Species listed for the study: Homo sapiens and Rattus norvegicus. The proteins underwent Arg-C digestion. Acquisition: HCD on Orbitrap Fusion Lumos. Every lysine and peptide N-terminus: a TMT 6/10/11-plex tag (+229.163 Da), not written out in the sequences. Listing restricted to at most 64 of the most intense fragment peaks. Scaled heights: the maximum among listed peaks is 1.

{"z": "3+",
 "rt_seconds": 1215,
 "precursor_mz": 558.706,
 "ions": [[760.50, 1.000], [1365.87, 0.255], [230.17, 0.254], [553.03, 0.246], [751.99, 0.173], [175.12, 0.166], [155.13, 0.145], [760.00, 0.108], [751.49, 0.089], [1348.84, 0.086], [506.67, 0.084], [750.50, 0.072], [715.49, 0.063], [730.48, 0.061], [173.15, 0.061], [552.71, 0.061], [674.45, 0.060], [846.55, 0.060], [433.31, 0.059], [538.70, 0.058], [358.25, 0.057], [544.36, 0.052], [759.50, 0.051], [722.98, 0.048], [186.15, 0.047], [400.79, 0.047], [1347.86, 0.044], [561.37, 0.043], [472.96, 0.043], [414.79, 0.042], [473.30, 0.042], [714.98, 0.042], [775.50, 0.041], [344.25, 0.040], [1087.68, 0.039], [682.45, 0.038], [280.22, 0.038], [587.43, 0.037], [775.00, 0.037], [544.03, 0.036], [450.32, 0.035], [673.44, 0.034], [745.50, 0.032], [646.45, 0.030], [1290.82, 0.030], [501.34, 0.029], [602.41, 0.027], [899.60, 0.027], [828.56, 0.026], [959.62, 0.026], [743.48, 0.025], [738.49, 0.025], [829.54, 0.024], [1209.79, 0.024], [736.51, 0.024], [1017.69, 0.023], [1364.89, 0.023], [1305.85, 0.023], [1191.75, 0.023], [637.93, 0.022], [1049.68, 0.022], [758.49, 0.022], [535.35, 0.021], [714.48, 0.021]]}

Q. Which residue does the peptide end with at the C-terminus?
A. Arginine, written R.

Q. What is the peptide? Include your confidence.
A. KQLATKAAR
Assignment confidence: 99%

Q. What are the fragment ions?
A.
230.17	tag ion
553.03	p-NH3+++
175.12	y1
750.50	b8++
715.49	b2
552.71	p-H2O+++
674.45	y4
846.55	y6
358.25	b2++
414.79	b3++
714.98	b7++
775.50	y5
1087.68	y8
587.43	b1
899.60	b4
828.56	b3
959.62	y7